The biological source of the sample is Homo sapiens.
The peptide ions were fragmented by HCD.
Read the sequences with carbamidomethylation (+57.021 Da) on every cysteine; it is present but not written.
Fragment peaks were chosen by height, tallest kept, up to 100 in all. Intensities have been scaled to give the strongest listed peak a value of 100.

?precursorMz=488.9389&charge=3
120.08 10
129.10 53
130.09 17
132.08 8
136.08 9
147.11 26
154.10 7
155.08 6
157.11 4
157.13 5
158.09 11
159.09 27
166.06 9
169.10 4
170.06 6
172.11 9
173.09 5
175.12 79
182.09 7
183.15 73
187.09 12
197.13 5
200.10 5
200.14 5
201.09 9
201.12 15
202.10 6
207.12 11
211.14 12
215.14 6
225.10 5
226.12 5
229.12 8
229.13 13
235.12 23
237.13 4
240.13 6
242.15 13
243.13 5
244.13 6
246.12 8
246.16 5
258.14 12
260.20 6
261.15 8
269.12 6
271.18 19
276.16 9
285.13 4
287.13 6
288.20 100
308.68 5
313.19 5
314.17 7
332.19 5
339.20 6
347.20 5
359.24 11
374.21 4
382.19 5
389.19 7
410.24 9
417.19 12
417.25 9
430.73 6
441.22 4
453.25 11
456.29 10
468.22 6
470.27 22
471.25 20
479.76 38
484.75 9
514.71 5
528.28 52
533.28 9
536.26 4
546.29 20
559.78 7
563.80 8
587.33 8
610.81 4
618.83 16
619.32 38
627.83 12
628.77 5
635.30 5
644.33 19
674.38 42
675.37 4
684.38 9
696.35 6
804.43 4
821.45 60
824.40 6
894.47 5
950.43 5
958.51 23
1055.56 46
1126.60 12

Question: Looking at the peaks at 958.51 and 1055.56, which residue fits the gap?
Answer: It works out to 97.05, which fits proline (P) (residue mass 97.05).

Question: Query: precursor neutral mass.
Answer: Mass (neutral) 1463.795 Da, computed as (m/z − 1.00728) × 3.

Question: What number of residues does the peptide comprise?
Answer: The peptide is 12 residues long.

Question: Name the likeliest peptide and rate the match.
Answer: PIQAPHFKEELR 0.99

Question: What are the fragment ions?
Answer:
120.08 immonium F
157.11 y1-H2O
158.09 y1-NH3
169.10 int AP
172.11 int QA-CO
175.12 y1
183.15 a2
200.10 int QA
207.12 int PH-CO
211.14 b2
215.14 int EL-CO
235.12 int PH
240.13 int KE-H2O
242.15 int IQ
243.13 int EL
258.14 int KE
271.18 y2-NH3
285.13 int HF
288.20 y2
313.19 int IQA
339.20 b3
382.19 int PHF
410.24 b4
417.25 y3
479.76 y7 2+
528.28 y8 2+
546.29 y4
563.80 y9 2+
618.83 y10-H2O 2+
619.32 y10-NH3 2+
627.83 y10 2+
674.38 y5
675.37 y11-H2O 2+
684.38 y11 2+
804.43 y6-NH3
821.45 y6
958.51 y7
1055.56 y8
1126.60 y9

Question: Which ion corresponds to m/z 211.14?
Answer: Identity of m/z 211.14: b2 - the first 2 residues (PI), charge 1+.